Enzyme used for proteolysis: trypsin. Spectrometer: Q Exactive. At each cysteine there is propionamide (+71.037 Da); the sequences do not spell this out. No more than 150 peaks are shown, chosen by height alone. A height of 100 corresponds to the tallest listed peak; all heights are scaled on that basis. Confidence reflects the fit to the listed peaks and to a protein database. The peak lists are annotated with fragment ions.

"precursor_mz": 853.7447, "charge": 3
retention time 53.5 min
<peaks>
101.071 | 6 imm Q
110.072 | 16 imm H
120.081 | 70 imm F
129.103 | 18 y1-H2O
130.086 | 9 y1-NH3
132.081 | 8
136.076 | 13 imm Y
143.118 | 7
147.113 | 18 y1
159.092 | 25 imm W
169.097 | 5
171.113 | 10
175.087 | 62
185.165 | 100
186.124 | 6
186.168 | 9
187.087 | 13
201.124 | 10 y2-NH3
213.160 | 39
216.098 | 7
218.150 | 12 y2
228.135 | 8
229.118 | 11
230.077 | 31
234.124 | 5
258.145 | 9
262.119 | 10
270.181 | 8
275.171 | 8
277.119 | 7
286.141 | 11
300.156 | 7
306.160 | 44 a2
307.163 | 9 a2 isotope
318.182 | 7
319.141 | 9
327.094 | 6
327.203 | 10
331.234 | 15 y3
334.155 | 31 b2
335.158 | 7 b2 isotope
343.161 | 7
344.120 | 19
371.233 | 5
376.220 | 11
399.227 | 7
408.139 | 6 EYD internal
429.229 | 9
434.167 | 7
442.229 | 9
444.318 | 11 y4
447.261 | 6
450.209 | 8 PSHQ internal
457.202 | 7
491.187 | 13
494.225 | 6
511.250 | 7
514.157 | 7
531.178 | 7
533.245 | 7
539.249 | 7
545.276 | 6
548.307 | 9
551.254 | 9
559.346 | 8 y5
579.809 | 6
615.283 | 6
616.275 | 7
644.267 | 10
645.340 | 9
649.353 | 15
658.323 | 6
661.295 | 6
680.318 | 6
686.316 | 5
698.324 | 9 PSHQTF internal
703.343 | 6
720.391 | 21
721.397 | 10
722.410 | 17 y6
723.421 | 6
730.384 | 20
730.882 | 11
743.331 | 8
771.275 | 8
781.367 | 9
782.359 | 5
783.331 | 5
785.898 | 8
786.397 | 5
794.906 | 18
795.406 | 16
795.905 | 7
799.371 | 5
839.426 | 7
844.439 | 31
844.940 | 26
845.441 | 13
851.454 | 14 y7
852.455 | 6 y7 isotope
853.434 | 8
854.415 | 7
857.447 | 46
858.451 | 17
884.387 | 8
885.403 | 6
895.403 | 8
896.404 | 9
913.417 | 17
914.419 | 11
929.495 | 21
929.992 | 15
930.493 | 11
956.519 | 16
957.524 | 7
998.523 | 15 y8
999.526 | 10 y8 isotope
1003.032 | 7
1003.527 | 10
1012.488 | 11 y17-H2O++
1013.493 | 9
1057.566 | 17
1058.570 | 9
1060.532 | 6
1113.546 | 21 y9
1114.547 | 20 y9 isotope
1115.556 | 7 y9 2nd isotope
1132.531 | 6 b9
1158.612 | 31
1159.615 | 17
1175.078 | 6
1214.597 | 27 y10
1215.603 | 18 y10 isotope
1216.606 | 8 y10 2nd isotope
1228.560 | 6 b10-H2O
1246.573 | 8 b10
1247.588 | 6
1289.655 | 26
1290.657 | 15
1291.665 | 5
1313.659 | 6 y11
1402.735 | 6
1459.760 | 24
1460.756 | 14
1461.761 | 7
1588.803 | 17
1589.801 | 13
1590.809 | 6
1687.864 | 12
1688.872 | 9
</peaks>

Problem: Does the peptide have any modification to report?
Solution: None.

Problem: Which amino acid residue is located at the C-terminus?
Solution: Lysine (K)

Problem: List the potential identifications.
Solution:
- FWPSHQTFTNVTDFEYDILAK | 99%
Further peaks fit a co-eluting peptide: VINDNFGIVEGLMTTVHATTATQK (3+), giving 213.160 b2, 275.171 y2, 327.203 b3, 376.220 y3, 442.229 b4, 548.307 y5, 649.353 y6, 703.343 b6, 720.391 y7, 857.447 y8, 956.519 y9, 1057.566 y10, 1158.612 y11, 1289.655 y12, 1402.735 y13, 1459.760 y14, 1588.803 y15, 1687.864 y16